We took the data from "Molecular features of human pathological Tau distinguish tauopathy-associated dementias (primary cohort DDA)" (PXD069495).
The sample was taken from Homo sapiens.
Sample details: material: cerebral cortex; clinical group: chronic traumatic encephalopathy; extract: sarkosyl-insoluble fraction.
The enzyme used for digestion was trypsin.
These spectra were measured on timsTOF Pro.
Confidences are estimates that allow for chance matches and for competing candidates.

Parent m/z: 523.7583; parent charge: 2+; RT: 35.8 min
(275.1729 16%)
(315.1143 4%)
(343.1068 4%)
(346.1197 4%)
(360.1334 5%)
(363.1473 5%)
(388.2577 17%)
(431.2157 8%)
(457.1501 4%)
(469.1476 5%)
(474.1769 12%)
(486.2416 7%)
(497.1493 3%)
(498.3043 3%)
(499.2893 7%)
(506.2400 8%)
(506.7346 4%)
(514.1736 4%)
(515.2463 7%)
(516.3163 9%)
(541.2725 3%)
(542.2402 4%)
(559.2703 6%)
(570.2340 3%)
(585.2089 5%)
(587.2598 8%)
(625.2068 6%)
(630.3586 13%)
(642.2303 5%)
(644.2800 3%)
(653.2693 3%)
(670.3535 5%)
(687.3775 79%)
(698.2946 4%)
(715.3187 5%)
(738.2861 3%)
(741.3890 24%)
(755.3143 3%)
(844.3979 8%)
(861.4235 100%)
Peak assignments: y(3) +GAK 275.1729; y(4) +I 388.2577; y(5) +Q 516.3163; y(6) +N 630.3586; y(7) +G 687.3775; y(8) +C[Propionamide] 861.4235; y(8)(2+) 431.2157; b(3) +GQC[Propionamide] 360.1334; y(5)-NH3 499.2893; y(7)-NH3 670.3535; y(8)-NH3 844.3979; b(3)-NH3 343.1068; b(5)-NH3 514.1736; b(6)-NH3 642.2303; b(7)-NH3 755.3143; precursor-NH3(2+) 515.2463; C[Propionamide]GN internal 346.1197; QC[Propionamide]GN internal 474.1769
Best match: GQC[Propionamide]GNQIGAK, probability 0.99
Molecular formula: C41H71N15O15S
Calculated monoisotopic mass: 1045.4975 Da
Mass error: +4.4 ppm
Backbone bonds with an ion: 6 of 9
Peptide ends: one end was not made by the enzyme
Order not fixed by the main ion series: G1-Q2, G8-K10